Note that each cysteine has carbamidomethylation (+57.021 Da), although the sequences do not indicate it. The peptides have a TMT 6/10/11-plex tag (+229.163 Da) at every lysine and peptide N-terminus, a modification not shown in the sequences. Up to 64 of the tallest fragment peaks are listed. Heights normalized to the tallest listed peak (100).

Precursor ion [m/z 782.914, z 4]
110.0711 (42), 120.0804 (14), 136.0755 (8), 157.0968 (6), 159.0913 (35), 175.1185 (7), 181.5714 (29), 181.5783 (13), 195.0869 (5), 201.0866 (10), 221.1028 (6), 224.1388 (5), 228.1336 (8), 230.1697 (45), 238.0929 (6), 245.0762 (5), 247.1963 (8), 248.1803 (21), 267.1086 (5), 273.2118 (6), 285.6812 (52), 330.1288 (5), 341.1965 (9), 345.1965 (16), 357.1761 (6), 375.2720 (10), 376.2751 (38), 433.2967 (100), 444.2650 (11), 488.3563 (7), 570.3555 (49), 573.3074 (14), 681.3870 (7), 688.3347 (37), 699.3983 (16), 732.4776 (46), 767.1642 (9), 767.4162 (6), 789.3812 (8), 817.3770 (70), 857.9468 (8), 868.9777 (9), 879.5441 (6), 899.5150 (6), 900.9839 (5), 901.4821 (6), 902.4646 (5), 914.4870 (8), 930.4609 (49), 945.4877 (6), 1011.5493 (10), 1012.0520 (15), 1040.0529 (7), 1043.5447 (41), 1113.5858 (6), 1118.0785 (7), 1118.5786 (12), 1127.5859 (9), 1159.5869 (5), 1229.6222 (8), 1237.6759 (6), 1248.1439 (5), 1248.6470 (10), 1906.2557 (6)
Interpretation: DVEDEILWVTERLPM[Oxidation]ASSLEHGK 0.99
Monoisotopic mass: 3127.6265 Da
Bonds covered: 16 of 22
Protein's organism: Mus musculus
Residues the ladder does not order: T10-R12, P14-S17, S18-L19
Fragment ions: 110.07 = Imm-H, 159.09 = Imm-W, 195.09 = int. HG, 230.17 = tag ion, 245.08 = int. ED, 267.11 = int. EH, 285.68 = y3(2+), 341.20 = y4-18(2+), 345.20 = b1, 376.28 = y1, 433.30 = y2, 444.27 = b2, 570.36 = y3, 573.31 = b3, 681.39 = y4-18, 688.33 = b4, 699.40 = y4, 789.38 = a5, 817.38 = b5, 857.95 = b12(2+), 868.98 = y14-64(2+), 899.52 = y6, 900.98 = y14(2+), 901.48 = y14(2+) isotope, 902.46 = a6, 914.49 = b13(2+), 930.46 = b6, 1043.54 = b7, 1229.62 = b8, 1237.68 = y10-64

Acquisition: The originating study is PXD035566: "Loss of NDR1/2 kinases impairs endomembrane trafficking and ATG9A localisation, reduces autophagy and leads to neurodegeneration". Organism of origin: Mus musculus. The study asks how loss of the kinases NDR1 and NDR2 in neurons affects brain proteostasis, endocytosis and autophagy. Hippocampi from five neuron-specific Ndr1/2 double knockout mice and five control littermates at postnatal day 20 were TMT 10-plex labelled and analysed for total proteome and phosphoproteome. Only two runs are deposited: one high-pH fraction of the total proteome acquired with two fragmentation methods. Sample conditions: strain: C57BL/6J background; material: hippocampus; time: postnatal day 20; extract: total proteome (phospho-enrichment flow-through), high-pH reversed-phase fraction; tmt mix: 5 control and 5 Ndr1/2 double knockout hippocampi; fraction: high-pH fraction 4. For digestion, trypsin was used. Instrument = Orbitrap Eclipse; fragmentation = HCD.